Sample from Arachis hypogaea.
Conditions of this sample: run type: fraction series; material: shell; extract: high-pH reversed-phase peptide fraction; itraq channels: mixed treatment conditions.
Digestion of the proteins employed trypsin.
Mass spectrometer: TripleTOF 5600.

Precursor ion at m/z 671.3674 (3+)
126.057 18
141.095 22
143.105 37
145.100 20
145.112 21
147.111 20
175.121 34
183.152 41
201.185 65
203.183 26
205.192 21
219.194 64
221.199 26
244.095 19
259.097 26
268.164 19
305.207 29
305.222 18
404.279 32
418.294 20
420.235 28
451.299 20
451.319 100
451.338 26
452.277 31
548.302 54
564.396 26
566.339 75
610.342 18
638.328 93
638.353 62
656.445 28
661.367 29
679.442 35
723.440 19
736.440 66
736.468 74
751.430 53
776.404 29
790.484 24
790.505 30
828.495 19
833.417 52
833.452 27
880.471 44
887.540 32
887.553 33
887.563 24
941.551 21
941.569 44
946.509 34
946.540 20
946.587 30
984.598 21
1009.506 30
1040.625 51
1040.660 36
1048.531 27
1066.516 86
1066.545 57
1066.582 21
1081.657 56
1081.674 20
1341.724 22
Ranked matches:
1. (itraq8)-FGEIEEGPLGLDK(itraq8) (confidence 99%)
Modified residues: an iTRAQ 8-plex tag on the N-terminus and an iTRAQ 8-plex tag on K13
Elemental formula: C77[13C]14H146N20[15N]2O28
Monoisotopic mass: 2011.1087 Da
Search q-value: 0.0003
Taxon: Arachis hypogaea
Ions assigned:
ion	m/z
y1	451.319
y2	566.339
y3	679.442
y4	736.440
y6	946.587
b1	452.277
b3	638.353
b4	751.430
b5	880.471
b6	1009.506
b7	1066.545
b7-H2O	1048.531
a3	610.342
int GPL	268.164